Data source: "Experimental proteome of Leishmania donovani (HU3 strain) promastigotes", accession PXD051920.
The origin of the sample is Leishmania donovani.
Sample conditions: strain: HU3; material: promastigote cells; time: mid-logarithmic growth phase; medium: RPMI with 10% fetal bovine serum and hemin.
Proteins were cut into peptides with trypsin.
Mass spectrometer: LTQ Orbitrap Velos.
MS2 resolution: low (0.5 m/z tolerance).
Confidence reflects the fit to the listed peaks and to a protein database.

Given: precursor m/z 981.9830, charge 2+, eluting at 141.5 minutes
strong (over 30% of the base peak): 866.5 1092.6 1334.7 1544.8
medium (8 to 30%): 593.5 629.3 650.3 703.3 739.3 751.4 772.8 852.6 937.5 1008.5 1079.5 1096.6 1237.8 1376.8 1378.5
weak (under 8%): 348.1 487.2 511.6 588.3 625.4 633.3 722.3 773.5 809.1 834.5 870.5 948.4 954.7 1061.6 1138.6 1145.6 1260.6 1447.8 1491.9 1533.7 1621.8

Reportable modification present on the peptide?
No, none to report.

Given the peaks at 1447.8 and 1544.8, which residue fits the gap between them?
A residue mass of 97.1, that of proline (P), matches the observed gap of 97.0.

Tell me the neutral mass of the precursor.
Applying (m/z − 1.00728) × 2 yields 1961.951 Da.

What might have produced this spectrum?
TDMAPLPTQAAYDAEQLK 0.99

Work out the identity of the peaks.
348.1 = b3, 588.3 = y5, 629.3 = b6, 703.3 = y6, 772.8 = y14++, 866.5 = y7, 937.5 = y8, 1008.5 = y9, 1079.5 = b11-H2O, 1260.6 = b12, 1334.7 = y12, 1447.8 = y13, 1544.8 = y14

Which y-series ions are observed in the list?
y5, y6, y7, y8, y9, y12, y13 and y14.